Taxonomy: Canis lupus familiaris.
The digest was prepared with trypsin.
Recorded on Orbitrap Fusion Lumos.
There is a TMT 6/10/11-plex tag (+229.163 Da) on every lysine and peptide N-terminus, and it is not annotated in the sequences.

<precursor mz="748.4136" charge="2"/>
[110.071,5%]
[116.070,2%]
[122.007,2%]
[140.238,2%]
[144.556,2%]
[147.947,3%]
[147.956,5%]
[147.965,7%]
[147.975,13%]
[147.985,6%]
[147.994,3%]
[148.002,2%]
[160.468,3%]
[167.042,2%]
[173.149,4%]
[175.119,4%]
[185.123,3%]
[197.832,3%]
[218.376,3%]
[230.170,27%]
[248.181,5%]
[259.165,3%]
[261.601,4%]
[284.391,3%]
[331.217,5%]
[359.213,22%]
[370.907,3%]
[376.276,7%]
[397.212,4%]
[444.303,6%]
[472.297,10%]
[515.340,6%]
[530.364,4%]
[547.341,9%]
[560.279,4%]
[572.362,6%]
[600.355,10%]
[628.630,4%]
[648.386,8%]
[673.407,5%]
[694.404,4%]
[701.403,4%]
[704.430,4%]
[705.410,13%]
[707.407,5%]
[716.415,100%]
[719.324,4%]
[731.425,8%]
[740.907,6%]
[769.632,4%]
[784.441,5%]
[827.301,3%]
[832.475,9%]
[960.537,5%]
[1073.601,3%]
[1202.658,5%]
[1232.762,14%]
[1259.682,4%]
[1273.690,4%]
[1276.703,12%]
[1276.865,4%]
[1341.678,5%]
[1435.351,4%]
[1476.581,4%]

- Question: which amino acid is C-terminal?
  Lysine, K.

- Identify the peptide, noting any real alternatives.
  EIQTM(+15.99)TGNK (near certain)

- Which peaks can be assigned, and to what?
  716.415 (p-CH4SO++), 230.170 (tag ion), 359.213 (b1), 600.355 (b3), 472.297 (b2), 832.475 (y6-CH4SO), 547.341 (y3), 731.425 (y5-CH4SO), 648.386 (y4), 376.276 (y1), 444.303 (a2), 572.362 (a3), 331.217 (a1), 673.407 (a4), 960.537 (y7-CH4SO), 784.441 (b5-CH4SO), 701.403 (b4)

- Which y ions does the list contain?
  y1, y3 and y4.

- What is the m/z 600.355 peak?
  m/z 600.355 represents b3, namely the first 3 residues (EIQ), charge 1+.

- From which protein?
  NADP-retinol dehydrogenase (RDH11, A0A8C0SC24), residues 84 to 92.

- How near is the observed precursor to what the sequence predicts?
  The theoretical value, m/z 748.4132, yields a relative error of +0.6 ppm.